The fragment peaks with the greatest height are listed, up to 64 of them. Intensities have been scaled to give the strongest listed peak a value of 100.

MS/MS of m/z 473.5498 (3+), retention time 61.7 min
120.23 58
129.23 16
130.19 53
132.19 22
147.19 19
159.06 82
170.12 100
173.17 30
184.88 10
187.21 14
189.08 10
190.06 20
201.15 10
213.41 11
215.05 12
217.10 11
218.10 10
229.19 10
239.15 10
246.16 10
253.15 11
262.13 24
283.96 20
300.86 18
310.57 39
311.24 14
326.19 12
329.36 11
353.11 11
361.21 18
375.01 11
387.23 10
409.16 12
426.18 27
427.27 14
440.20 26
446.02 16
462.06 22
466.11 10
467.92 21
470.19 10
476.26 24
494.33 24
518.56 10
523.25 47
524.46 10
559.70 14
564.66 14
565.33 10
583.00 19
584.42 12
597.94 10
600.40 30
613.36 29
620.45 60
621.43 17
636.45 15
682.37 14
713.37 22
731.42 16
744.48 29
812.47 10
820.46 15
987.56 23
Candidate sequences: {"WNMGWMHDTLK": 0.99}
Calculated monoisotopic mass: 1417.6271 Da
Bond coverage: 7 of 10
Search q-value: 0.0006
Protein match: 1,4-alpha-glucan branching enzyme GlgB (glgB, A0A1S1PA53)
Order taken from the database: W1-M3, T9-L10
Assignments:
147.19 y1
361.21 y3
476.26 y4
613.36 y5
744.48 y6
466.11 y7++
987.56 y8
494.33 y8++
130.19 y1-NH3
329.36 b5-H2O++
467.92 prec-H2O+++
159.06 immonium W

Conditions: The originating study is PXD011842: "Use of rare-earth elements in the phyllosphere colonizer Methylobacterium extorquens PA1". The biological source of the sample is Methylorubrum extorquens PA1. Conditions of this sample: strain: PA1; material: bacterial cells. Digestion was done with trypsin. The spectra come from Orbitrap Fusion, and fragmentation was by HCD. Expect fragment mass errors of up to 0.5 m/z.